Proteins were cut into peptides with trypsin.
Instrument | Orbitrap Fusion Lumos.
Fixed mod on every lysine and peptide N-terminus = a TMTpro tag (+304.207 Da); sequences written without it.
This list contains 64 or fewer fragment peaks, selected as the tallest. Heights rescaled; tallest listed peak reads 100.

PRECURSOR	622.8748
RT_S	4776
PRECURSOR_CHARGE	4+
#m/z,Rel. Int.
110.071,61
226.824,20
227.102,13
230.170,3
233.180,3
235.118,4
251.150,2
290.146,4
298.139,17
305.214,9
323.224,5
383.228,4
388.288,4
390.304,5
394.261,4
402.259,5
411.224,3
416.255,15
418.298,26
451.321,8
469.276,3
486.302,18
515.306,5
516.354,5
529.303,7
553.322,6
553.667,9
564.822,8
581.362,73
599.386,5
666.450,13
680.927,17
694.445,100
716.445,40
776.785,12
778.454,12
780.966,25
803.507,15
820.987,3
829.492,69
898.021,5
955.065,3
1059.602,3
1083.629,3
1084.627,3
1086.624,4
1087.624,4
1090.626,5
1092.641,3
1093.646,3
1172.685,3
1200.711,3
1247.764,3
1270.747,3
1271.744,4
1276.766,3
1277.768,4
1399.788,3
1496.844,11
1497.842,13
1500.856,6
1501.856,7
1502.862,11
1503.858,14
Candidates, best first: {"LYLHPEALSEKLPTLR": "99%"}
Molecular formula: C103[13C]14H192N24[15N]4O30
Precursor mass error: -0.4 ppm
Share of listed intensity explained: 70%
Measured neutral mass: 2487.470 Da
Order taken from the database: S9-K11, P13-R16
Fragment matches: H immonium at 110.07, int(PE) at 227.10, int(HP) at 235.12, int(LH) at 251.15, int(PEA) at 298.14, intact tag at 305.21, a1 at 390.30, int(PEAL) at 411.22, b4^2 at 416.26, b1 at 418.30, y4-NH3 at 469.28, y4 at 486.30, b6^2 at 529.30, b7^2 at 564.82, b2 at 581.36, y5 at 599.39, a3 at 666.45, y9^2 at 680.93, b3 at 694.45, y10^2 at 716.45, y11^2 at 780.97, y12-NH3^2 at 820.99, y12^2 at 829.49, y13^2 at 898.02, y8 at 1247.76